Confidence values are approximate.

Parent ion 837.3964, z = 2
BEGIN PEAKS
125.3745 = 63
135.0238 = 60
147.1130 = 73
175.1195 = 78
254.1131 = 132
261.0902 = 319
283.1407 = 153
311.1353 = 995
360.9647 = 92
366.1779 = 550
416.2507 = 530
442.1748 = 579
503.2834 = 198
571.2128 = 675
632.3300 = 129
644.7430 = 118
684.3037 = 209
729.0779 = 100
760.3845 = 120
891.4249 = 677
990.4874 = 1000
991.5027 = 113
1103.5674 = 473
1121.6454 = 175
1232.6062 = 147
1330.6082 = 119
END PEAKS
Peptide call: (-17.03)-QAAGMEIVMQESPTAK
Est. probability: 99%
Could also be: none
Calculated monoisotopic mass: 1672.7800 Da
Error: -1.1 ppm
Share of listed intensity explained: 81%
Cleavages seen: 11 of 15
Taxon: Trichoplusia ni
Residues whose order the peaks leave open: Q1-A3, P13-A15
Peak labels:
y1 147.1130
b3 254.1131
internal ME 261.0902
a4 283.1407
b4 311.1353
y4 416.2507
b5 442.1748
y5 503.2834
b6 571.2128
y6 632.3300
b7 684.3037
y7 760.3845
y8 891.4249
y9 990.4874
y10 1103.5674
y11 1232.6062

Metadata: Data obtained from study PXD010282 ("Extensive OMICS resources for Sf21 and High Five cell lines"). The study's record names Spodoptera frugiperda and Trichoplusia ni. Recorded for this sample: strain: High Five; material: cells; extract: tryptic peptides, high pH reversed-phase prefractionated; method: MaxQuant Andromeda peak list, HCD FTMS. Digestion enzyme: trypsin. Fragment peaks have been charge-reduced to 1+ wherever their charge could be determined.